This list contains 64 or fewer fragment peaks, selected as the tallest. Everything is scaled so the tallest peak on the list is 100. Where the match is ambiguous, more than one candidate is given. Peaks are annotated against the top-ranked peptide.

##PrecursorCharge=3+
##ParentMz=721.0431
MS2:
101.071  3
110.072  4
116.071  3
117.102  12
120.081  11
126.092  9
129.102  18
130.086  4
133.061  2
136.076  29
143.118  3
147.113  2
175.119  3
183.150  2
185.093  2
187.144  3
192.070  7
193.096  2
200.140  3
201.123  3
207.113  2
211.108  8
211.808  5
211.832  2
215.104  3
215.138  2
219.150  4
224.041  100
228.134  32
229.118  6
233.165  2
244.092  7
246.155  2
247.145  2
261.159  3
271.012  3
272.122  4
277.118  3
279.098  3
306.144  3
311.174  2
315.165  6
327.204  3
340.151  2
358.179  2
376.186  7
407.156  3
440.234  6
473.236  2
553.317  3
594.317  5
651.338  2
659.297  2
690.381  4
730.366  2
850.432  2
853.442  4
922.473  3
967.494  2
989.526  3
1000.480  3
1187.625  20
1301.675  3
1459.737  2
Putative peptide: no confident match

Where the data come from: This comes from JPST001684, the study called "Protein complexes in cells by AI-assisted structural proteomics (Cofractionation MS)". Derived from Bacillus subtilis subsp. subtilis str. 168. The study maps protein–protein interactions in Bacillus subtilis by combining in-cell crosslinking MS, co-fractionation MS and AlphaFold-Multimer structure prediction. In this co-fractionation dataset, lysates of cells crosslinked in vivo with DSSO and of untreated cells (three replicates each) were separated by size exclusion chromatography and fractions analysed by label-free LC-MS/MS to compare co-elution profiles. Digestion enzyme: trypsin. Spectra from Q Exactive.